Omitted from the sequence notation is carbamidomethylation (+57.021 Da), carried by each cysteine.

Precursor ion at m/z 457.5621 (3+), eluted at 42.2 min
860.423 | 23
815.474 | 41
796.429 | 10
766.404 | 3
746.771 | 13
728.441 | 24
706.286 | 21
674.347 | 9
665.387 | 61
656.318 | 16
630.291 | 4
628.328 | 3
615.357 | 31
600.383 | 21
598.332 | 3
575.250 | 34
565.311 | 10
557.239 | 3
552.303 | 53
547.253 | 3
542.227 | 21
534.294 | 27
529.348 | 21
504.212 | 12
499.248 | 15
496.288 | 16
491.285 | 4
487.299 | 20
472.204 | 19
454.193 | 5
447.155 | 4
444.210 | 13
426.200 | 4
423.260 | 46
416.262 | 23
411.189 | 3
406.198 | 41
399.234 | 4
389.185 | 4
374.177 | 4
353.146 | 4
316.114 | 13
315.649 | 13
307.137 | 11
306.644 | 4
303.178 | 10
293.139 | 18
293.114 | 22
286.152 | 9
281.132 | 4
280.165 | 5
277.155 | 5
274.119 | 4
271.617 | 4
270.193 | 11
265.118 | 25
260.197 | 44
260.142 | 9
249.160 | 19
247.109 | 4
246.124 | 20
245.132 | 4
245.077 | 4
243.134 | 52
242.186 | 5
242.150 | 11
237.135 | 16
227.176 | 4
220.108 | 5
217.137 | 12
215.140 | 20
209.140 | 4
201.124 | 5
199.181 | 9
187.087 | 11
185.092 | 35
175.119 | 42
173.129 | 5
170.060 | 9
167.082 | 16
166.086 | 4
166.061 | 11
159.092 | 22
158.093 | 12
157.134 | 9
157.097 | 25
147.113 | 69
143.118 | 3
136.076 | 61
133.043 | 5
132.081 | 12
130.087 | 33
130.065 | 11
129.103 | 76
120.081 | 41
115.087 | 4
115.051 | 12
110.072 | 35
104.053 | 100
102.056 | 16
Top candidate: MKEDAMLEYLK
How sure: confident, 99%
Chemical formula: C60H99N13O19S2; Theoretical neutral mass: 1369.6622 Da; Explained intensity: 43%; Cleavages seen: 9 of 10; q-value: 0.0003; Measured neutral mass: 1369.664 Da; Residues the ladder does not order: M1-K2
Marked peaks:
mz,ion
102.056,imm E
104.053,imm M
129.103,y1-H2O+
130.087,y1-NH3+
136.076,imm Y
147.113,y1+
242.186,y2-H2O+
260.142,b2+
260.197,y2+
316.114,internal-EDA
374.177,internal-MLE
389.185,b3+
406.198,internal-LEY
423.260,y3+
444.210,internal-KEDA
447.155,internal-EDAM
504.212,b4+
534.294,y4-H2O+
547.253,a5+
552.303,y4+
557.239,b5-H2O+
575.250,b5+
665.387,y5+
706.286,b6+
796.429,y6+

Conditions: Sample origin: Macrostomum lignano. The proteins underwent trypsin digestion. These are HCD spectra acquired on Q Exactive.